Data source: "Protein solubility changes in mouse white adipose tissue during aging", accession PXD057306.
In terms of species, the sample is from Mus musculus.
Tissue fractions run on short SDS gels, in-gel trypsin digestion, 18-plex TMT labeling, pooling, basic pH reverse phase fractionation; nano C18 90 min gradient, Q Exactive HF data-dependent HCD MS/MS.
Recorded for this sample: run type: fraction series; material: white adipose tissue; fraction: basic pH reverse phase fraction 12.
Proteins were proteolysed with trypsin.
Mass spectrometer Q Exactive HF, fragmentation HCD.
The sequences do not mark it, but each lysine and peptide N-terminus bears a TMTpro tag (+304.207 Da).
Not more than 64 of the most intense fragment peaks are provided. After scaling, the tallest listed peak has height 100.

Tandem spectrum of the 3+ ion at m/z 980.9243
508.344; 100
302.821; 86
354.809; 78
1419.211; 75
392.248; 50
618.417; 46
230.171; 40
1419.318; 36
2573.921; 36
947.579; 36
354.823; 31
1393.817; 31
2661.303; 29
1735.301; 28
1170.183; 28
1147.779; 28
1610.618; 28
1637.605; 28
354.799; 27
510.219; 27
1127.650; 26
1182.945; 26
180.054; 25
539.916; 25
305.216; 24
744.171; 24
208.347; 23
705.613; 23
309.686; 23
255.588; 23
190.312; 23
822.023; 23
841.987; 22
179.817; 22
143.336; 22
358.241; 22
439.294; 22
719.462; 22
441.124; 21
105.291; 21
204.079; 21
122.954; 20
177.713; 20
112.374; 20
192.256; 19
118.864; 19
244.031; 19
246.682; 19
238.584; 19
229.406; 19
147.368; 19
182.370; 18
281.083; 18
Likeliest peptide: SIITLDGGALVQVQKWDGK
Estimated probability: 0.90
Mods: only the fixed ones
Chemical formula: C115[13C]21H225N27[15N]6O37
Precursor error: +8.3 ppm
Bonds covered: 5 of 18
Protein: Fatty acid-binding protein, adipocyte (Fabp4, P04117)
Taxon: Mus musculus
Precursor neutral mass: 2939.751 Da
Stretches of unproven order: L5-D6, G7-D17, G18-K19
Annotation: 508.344 y2, 392.248 b1, 618.417 b3, 947.579 b6, 305.216 cleaved tag, 719.462 b4